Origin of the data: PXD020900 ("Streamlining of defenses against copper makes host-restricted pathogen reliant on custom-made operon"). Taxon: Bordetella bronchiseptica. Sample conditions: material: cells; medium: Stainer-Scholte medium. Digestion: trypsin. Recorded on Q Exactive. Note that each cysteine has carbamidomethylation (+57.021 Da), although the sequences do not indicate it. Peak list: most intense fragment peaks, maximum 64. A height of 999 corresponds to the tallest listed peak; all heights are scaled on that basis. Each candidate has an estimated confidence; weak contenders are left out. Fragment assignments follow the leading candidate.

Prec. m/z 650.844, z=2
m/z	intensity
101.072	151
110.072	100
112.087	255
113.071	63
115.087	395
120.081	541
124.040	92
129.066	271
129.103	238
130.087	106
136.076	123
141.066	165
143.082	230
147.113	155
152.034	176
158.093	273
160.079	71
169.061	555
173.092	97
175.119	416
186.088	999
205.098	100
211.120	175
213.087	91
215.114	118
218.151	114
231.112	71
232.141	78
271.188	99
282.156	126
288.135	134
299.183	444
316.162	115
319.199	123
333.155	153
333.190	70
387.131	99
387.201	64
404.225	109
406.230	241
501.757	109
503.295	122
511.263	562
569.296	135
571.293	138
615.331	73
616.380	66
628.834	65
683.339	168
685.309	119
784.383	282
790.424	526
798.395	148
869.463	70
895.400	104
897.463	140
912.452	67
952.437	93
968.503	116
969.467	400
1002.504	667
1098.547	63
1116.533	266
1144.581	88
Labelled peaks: 112.09 immonium R-17; 115.09 a2; 143.08 b2; 158.09 y1-17; 173.09 AT internal; 175.12 y1; 213.09 PD internal; 215.11 y2-17; 232.14 y2; 271.19 a3; 282.16 b3-17; 299.18 b3; 316.16 y3-17; 333.19 y3; 387.20 y4-17; 404.23 y4; 501.76 y9^2; 511.26 b5; 571.29 y10-17^2; 615.33 y11^2; 784.38 b7; 790.42 y7; 869.46 a8; 897.46 b8; 968.50 b9; 1002.50 y9
Assignment: AARPDCIIATGR [99%]
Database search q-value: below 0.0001; Stretches of unproven order: P4-D5, C6-I7
Likely also present: GQFGQTNYSTAK (2+, m/z 651.31): 147.11 y1; 186.09 b2; 218.15 y2; 319.20 y3; 333.16 b3; 406.23 y4; 569.30 y5; 683.34 y6; 969.47 y9; 1116.53 y10